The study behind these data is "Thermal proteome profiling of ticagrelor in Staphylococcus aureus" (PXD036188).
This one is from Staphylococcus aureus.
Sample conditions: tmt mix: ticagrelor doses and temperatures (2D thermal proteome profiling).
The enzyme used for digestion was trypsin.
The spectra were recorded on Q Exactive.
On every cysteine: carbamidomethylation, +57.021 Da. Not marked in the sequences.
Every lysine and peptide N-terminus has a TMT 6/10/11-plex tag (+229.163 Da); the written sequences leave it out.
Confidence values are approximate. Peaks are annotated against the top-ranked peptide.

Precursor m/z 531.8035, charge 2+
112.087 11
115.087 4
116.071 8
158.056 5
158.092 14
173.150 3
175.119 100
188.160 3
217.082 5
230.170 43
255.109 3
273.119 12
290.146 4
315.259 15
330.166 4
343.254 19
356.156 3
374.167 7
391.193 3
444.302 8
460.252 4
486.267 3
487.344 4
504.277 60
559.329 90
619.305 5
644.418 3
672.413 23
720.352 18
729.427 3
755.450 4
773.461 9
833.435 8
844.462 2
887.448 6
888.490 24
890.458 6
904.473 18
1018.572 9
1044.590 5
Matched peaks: 175.119 is y1, 290.146 is y2, 391.193 is y3, 504.277 is y4, 619.305 is y5, 720.352 is y6, 343.254 is b1, 444.302 is b2, 559.329 is b3, 672.413 is b4, 773.461 is b5, 888.490 is b6, 158.092 is y1-NH3, 273.119 is y2-NH3, 374.167 is y3-NH3, 486.267 is y4-H2O, 755.450 is b5-H2O, 315.259 is a1, 644.418 is a4, 217.082 is internal-TD, 330.166 is internal-TDL, 112.087 is R-NH3 immonium, 230.170 is intact tag
Assignment: ITDLTDR
Confidence: confident
Mods: only the fixed ones; Bond coverage: 6 of 6; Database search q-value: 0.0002; From protein: Beta-ketoacyl-[acyl-carrier-protein] synthase III (fabH, P68795); Protein positions: 145-151; Protein's organism: Staphylococcus aureus; Order not fixed by the main ion series: none